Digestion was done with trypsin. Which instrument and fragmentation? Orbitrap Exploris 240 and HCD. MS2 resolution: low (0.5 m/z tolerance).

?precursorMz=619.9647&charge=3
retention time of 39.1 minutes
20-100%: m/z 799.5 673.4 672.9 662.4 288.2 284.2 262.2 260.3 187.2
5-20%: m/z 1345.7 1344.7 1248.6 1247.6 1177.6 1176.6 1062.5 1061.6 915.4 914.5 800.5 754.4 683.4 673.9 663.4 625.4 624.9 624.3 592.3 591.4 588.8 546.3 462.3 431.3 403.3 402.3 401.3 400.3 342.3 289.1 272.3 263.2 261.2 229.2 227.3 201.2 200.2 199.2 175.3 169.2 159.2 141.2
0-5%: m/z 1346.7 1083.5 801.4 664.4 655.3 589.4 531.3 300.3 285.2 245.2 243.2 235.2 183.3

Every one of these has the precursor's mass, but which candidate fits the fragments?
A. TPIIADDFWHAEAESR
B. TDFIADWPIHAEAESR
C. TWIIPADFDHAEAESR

Option: C; peptide: TWIIPADFDHAEAESR.

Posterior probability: 99%
What each peak is:
175.3 → y1
262.2 → y2
462.3 → y4
591.4 → y5
662.4 → y6
799.5 → y7
400.3 → y7 2+
914.5 → y8
1061.6 → y9
531.3 → y9 2+
1176.6 → y10
588.8 → y10 2+
1247.6 → y11
624.3 → y11 2+
1344.7 → y12
672.9 → y12 2+
288.2 → b2
401.3 → b3
245.2 → y2-NH3
625.4 → b11-H2O 2+
260.3 → a2
159.2 → immonium W
402.3 → b3 13C
592.3 → y5 13C
663.4 → y6 13C
800.5 → y7 13C
915.4 → y8 13C
1062.5 → y9 13C
1177.6 → y10 13C
1248.6 → y11 13C
1345.7 → y12 13C